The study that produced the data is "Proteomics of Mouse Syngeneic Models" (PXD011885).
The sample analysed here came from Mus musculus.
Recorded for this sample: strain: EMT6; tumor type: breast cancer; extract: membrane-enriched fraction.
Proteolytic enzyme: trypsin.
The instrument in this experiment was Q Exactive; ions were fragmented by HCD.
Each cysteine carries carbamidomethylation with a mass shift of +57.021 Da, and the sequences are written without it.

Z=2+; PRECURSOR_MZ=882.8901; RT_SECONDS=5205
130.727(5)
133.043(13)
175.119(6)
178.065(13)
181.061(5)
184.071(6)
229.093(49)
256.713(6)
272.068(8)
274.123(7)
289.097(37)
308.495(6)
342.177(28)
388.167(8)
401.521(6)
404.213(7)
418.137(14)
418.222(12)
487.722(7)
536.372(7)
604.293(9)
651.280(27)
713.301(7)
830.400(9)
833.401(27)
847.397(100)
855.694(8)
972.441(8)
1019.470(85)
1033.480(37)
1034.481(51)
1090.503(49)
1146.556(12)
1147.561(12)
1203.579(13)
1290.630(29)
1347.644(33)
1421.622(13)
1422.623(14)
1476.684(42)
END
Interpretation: CQEGSLAGEQTWGWR [99%]
Formula: C75H109N23O25S; Monoisotopic mass: 1763.7686 Da; Error: -1.7 ppm; Bonds covered: 10 of 14; From protein: Apolipoprotein B receptor (Apobr, Q8VBT6); Position in protein: 84-98; Organism: Mus musculus; Neutral mass: 1763.766 Da
Interpreted peaks:
- 133.043: a1
- 175.119: y1
- 272.068: b2-NH3
- 289.097: b2
- 418.137: b3
- 418.222: y3
- 604.293: y4
- 833.401: y6
- 1019.470: y8
- 1090.503: y9
- 1203.579: y10
- 1290.630: y11
- 1347.644: y12
- 1476.684: y13
Likely interfering peptide: NNINCLWPVSCQEK/2 at m/z 881.41, with b2 229.093, b3 342.177, y3 404.213, y5 651.280, y7 847.397, y8 1033.480, y9 1146.556